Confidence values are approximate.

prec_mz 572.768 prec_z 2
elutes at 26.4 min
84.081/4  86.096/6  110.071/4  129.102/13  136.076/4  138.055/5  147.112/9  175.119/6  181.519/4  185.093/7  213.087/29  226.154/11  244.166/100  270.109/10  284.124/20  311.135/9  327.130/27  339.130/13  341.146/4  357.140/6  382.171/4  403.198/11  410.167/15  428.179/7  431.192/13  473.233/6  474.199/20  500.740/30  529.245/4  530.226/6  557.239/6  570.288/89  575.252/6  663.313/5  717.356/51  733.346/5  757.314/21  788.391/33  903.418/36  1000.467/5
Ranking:
  SGPDAFPNDPK 0.99
Formula: C50H73N13O18
Share of listed intensity explained: 86%
Taxon: Toxoplasma gondii
Order taken from the database: N8-D9
Matched peaks: immonium K-NH3 = 84.081, y1-H2O = 129.102, y1 = 147.112, internal-PD-CO = 185.093, internal-PD = 213.087, y2-H2O = 226.154, y2 = 244.166, internal-GPD = 270.109, internal-PDA = 284.124, internal-PND = 327.130, b4-H2O = 339.130, internal-GPDA = 341.146, b4 = 357.140, b5-H2O = 410.167, b5 = 428.179, internal-PDAF = 431.192, y4 = 473.233, internal-FPND = 474.199, y9++ = 500.740, y10++ = 529.245, b6-H2O = 557.239, y5 = 570.288, y6 = 717.356, y7 = 788.391, y8 = 903.418, y9 = 1000.467

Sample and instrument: This sample is of Toxoplasma gondii ME49 origin. The sample: strain: ME49; extract: in-gel tryptic digest. Cleaved with trypsin. The instrument in this experiment was Orbitrap Eclipse.